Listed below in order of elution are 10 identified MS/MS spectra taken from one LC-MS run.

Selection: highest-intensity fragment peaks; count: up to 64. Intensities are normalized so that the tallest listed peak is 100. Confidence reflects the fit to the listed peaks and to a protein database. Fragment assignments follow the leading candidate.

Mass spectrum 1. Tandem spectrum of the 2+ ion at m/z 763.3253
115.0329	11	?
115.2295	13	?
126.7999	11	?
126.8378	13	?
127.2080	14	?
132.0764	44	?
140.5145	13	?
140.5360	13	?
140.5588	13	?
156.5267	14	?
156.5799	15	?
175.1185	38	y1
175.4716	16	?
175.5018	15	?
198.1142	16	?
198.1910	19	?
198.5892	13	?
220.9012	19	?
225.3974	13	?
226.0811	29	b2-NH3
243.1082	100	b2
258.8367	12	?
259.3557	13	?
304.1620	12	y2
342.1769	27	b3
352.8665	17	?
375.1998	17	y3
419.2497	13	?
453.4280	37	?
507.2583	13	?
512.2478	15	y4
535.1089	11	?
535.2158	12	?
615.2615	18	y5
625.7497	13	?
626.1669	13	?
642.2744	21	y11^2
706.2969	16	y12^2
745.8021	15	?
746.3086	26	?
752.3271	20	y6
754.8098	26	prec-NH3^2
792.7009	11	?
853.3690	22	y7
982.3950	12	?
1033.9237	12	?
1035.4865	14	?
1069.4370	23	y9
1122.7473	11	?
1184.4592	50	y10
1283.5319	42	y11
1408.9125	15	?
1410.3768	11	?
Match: NQVDSETHCHAER (0.99)
Source protein: DNA dC->dU-editing enzyme APOBEC-3C (APOBEC3C, Q9NRW3)

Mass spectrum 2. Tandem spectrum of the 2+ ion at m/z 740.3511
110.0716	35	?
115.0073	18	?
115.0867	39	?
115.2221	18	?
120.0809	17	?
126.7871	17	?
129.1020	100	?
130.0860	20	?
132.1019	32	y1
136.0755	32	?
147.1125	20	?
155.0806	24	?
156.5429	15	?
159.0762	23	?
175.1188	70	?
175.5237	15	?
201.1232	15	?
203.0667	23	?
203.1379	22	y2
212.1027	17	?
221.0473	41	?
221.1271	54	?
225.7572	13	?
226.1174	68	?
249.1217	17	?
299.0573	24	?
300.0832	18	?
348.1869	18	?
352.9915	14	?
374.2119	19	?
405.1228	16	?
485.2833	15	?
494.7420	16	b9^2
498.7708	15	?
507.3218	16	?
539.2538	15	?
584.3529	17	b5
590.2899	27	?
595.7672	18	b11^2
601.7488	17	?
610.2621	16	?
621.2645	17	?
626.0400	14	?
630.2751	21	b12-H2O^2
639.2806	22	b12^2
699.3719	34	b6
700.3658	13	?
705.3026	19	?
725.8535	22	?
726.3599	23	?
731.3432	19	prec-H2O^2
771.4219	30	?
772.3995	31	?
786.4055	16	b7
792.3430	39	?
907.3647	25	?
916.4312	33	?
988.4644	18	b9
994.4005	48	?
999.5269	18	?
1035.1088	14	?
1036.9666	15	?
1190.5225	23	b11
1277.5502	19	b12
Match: LRNSLDSSDSDSAL (0.99)
Source protein: Uncharacterized protein C11orf96 (C11orf96, Q7Z7L8)

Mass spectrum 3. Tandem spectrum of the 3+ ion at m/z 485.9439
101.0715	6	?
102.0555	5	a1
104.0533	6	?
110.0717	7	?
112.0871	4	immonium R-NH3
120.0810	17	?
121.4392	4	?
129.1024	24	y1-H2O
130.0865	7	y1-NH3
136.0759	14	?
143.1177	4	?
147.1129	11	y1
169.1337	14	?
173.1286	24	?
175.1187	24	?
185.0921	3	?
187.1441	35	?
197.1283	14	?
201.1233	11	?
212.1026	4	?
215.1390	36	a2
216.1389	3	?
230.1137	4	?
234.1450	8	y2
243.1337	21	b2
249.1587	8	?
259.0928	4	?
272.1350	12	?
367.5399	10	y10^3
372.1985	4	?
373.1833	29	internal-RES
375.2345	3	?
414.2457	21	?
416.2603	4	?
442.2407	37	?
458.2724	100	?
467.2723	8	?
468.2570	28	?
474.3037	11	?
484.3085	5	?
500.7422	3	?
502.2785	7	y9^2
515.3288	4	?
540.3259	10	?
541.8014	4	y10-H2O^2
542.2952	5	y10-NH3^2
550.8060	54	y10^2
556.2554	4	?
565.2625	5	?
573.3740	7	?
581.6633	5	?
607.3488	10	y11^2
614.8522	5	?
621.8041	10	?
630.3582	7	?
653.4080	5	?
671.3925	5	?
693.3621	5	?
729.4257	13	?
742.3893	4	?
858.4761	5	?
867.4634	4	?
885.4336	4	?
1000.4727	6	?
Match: ELLPNGLRESISK (0.90)
Source protein: Importin-9 (IPO9, Q96P70)

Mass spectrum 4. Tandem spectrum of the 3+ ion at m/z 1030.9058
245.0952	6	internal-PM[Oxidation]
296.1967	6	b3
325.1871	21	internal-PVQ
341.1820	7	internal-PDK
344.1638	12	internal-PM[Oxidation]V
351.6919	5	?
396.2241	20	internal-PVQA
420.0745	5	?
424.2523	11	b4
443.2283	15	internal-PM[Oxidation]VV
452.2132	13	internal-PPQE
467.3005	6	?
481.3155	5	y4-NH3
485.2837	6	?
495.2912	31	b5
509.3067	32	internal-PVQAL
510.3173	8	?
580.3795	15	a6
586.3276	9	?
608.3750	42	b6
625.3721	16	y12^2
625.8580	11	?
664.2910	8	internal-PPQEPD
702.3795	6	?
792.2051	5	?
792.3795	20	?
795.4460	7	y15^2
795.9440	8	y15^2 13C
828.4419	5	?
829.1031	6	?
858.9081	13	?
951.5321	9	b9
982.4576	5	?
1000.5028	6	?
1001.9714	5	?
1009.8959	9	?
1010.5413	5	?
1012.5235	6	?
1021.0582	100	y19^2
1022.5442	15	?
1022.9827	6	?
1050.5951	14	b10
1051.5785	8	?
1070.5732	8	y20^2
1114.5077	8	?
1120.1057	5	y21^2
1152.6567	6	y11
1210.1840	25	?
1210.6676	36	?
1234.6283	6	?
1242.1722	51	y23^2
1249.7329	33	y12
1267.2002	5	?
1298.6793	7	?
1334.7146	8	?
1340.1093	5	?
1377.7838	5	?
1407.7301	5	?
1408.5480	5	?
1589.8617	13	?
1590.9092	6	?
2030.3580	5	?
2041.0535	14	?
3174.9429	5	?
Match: VPVQALPM[Oxidation]VVPPQEPDKPPANVATTLPIR (0.90)
Source protein: Ankyrin repeat domain-containing protein 17 (ANKRD17, O75179)

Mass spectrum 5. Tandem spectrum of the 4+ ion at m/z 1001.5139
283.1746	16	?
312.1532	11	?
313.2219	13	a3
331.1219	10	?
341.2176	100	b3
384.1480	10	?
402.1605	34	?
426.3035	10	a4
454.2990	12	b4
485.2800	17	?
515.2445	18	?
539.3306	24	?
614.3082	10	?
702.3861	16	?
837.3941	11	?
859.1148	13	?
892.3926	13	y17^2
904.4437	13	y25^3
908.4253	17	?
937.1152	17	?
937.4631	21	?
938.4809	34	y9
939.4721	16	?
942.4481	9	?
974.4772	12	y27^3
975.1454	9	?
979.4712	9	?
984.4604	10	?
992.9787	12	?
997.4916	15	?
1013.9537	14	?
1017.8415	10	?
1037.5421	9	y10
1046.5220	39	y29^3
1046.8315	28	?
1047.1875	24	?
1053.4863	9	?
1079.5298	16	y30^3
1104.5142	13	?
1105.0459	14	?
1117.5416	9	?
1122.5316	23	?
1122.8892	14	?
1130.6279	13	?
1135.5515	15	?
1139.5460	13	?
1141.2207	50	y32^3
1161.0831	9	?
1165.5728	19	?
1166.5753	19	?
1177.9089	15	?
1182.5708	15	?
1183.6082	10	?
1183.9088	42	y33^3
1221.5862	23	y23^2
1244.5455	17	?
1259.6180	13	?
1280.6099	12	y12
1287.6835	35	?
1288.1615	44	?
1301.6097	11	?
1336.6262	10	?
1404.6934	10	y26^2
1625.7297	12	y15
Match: LNLLQGQVSELPLRSLEETVSASEEENVGHQQAGNVK (0.90)
Source protein: MRN complex-interacting protein (MRNIP, Q6NTE8)

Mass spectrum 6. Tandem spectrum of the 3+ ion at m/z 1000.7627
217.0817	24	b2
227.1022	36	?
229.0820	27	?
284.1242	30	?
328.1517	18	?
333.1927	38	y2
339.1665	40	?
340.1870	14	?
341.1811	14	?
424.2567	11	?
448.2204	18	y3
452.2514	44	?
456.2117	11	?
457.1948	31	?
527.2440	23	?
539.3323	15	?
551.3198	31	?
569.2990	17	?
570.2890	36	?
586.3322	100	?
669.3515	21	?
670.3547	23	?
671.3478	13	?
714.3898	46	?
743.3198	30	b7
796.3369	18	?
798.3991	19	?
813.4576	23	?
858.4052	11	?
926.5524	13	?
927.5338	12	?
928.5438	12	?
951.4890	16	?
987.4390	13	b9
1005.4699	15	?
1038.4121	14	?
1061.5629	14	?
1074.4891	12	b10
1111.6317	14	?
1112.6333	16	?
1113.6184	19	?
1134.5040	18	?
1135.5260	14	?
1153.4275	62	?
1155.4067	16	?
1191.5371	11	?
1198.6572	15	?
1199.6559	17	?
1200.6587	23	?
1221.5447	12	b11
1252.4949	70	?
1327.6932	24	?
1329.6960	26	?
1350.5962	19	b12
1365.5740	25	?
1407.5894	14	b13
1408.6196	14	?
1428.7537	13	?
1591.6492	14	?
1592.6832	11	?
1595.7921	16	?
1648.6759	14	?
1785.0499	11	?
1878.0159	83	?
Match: SEPDKADPFSFEGPEIVDCDGCTIDWK (0.90)
Source protein: Nucleosome assembly protein 1-like 4 (NAP1L4, Q99733)

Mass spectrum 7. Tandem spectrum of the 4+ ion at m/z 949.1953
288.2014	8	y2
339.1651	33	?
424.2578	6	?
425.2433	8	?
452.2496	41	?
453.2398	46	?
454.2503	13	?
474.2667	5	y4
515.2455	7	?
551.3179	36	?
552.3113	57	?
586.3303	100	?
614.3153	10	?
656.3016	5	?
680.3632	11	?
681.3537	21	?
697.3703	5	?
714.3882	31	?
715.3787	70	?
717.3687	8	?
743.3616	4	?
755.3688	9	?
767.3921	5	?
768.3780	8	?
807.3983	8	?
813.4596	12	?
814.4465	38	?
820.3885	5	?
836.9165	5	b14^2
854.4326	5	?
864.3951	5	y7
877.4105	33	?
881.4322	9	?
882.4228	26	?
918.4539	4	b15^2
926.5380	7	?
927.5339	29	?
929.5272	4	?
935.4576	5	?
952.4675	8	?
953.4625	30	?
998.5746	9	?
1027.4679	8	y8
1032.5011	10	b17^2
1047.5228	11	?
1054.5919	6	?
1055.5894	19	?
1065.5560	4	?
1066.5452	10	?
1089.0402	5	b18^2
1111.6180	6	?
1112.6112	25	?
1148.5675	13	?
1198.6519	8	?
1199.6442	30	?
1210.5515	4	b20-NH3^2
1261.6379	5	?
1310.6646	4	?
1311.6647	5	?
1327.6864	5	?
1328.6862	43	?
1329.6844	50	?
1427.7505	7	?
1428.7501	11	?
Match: FAEKEELM[Oxidation]LVHSLEYIDLMETTQYM[Oxidation]NEGELR (0.85)
Source protein: Protein deacetylase HDAC6 (HDAC6, Q9UBN7)

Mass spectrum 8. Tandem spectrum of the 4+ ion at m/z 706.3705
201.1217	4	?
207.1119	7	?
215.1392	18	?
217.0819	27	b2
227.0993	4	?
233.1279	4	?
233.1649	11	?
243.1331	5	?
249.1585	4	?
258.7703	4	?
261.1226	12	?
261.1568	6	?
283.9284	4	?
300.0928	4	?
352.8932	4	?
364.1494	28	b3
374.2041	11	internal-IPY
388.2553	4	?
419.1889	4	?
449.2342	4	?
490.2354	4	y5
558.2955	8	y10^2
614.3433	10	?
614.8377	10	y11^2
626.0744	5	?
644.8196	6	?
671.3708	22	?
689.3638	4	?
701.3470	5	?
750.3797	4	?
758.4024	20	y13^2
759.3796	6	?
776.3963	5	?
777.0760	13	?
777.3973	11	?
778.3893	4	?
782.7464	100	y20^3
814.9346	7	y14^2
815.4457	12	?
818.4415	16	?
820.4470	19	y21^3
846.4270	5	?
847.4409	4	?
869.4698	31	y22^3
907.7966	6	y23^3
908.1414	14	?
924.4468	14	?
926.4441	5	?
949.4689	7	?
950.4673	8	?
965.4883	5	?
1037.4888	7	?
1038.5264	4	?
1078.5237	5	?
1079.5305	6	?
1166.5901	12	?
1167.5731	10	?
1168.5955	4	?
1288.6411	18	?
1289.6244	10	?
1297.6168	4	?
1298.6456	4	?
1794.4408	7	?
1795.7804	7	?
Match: TDFIPYRDSVLTWLLRENLGGNSR (0.90)

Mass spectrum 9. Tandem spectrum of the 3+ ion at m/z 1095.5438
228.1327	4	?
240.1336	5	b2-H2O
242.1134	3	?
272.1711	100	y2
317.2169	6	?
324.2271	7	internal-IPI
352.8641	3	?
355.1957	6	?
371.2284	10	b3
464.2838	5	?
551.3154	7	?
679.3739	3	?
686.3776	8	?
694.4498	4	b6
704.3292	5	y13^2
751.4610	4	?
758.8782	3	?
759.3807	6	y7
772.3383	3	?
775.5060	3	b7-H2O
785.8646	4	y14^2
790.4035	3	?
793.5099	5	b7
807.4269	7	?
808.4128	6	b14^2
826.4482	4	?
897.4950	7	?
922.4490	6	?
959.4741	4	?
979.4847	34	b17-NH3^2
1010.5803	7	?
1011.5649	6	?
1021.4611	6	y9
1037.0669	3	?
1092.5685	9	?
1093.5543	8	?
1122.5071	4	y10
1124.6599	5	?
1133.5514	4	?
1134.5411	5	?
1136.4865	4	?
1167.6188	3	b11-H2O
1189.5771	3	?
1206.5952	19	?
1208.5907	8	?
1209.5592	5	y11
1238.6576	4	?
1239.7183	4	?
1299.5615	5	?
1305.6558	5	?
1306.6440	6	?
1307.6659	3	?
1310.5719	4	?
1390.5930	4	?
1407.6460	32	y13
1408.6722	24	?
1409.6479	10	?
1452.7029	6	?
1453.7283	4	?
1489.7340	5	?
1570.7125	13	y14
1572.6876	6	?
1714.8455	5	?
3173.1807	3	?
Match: EKIPIIVGDYGPM[Oxidation]WVYPTSTFDCVVADPR (0.90)
Source protein: Sorting nexin-9 (SNX9, Q9Y5X1)

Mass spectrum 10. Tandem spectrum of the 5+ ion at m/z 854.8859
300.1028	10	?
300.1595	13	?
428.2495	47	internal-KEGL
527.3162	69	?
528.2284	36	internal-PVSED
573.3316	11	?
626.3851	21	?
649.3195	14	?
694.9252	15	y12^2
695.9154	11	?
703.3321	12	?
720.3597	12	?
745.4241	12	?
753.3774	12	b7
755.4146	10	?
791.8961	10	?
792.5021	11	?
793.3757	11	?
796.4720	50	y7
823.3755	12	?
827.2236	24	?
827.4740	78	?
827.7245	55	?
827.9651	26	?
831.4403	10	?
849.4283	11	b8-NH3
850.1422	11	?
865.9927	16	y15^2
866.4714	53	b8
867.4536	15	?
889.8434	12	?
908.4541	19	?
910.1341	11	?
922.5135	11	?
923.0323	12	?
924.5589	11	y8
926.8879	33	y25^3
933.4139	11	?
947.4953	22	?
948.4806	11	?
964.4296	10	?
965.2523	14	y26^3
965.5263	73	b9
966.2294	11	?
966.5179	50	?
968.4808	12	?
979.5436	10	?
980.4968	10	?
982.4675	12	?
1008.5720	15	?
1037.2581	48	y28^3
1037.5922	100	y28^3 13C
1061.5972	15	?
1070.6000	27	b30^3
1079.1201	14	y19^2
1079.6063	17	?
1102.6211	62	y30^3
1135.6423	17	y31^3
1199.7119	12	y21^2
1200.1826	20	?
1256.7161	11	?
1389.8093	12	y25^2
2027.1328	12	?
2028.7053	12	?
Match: [Gln->pyro-Glu]-QVEVKEGLVPVSEDPVAIKIAELLENVTLIHKPVSLQPR (0.90)
Source protein: Ubiquitin carboxyl-terminal hydrolase 10 (USP10, Q14694)

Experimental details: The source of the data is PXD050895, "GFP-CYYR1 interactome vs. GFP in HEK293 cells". The biological source of the sample is Homo sapiens. Recorded for this sample: strain: HEK293; material: cell lysate; extract: GFP-Trap affinity pull-down. The protease here was trypsin. Precursors were fragmented using HCD; instrument: Q Exactive HF-X.